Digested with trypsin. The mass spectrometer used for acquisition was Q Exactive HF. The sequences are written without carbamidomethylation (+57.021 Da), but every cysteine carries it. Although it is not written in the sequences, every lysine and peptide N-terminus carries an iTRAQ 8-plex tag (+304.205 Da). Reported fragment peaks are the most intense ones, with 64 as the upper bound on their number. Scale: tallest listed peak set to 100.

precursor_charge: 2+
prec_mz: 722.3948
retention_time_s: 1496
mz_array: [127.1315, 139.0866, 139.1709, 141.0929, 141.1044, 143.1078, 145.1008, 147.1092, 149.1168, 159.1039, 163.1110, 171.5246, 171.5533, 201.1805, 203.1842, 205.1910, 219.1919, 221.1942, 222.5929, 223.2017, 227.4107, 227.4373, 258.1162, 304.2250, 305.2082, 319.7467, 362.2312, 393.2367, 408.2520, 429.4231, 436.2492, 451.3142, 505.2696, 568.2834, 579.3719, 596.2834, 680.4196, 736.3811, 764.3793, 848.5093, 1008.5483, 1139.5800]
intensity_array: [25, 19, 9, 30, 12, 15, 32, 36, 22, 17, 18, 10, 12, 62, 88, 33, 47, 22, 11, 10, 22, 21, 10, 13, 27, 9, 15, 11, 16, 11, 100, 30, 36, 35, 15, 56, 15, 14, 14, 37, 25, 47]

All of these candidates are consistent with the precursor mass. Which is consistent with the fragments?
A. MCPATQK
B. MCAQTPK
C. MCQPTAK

Answer A: MCPATQK. Ion matches (b and y): 8 for A, 5 for B and 5 for C.

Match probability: 95%
Ions assigned: {"y1": 451.3142, "y2": 579.3719, "y3": 680.4196, "y5": 848.5093, "y6": 1008.5483, "b1": 436.2492, "b2": 596.2834, "b4": 764.3793, "a1": 408.2520, "a2": 568.2834, "tag ion": 305.2082}